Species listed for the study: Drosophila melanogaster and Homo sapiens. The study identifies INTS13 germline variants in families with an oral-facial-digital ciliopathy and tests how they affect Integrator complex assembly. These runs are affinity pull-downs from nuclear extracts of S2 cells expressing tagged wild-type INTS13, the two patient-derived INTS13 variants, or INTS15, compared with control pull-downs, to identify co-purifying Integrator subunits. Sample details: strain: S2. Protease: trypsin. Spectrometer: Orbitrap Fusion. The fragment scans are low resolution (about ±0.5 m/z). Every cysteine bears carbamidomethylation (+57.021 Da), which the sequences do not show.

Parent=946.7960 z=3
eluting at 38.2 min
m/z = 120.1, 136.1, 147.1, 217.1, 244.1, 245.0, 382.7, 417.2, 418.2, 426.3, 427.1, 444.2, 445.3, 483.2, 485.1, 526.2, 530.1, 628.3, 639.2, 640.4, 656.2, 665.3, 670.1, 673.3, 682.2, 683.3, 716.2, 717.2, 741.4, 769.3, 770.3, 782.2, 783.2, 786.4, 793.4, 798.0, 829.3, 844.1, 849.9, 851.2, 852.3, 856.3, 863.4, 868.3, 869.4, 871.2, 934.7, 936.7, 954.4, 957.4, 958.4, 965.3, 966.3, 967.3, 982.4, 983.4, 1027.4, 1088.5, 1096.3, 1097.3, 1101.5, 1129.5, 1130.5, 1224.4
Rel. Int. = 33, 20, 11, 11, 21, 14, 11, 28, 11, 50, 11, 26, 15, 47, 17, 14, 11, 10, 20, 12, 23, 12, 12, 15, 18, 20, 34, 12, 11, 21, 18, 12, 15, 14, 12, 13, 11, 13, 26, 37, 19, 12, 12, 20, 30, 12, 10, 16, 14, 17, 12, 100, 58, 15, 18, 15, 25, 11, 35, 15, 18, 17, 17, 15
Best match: LLNNAFIPFGDIADIQMPADYESQR (fairly high, 90%)
Mods: none
Formula: C127H192N32O40S
Matched intensity: 42%
Bonds covered: 8 of 24
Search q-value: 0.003
Protein's organism: Drosophila melanogaster
Measured neutral mass: 2837.366 Da
Order taken from the database: L1-A5, P8-I15, A19-D20, Y21-R25
Identified fragments: 965.3 -> y8, 966.3 -> y8 isotope, 483.2 -> y8++, 851.2 -> y7-NH3, 1096.3 -> y9, 120.1 -> imm. F, 1027.4 -> y18++, 656.2 -> b6-NH3, 769.3 -> b7-NH3, 868.3 -> y7, 136.1 -> imm. Y, 852.3 -> y7-NH3 isotope, 682.2 -> y5, 1224.4 -> y10, 673.3 -> b6, 1097.3 -> y9 isotope, 526.2 -> b5, 786.4 -> b7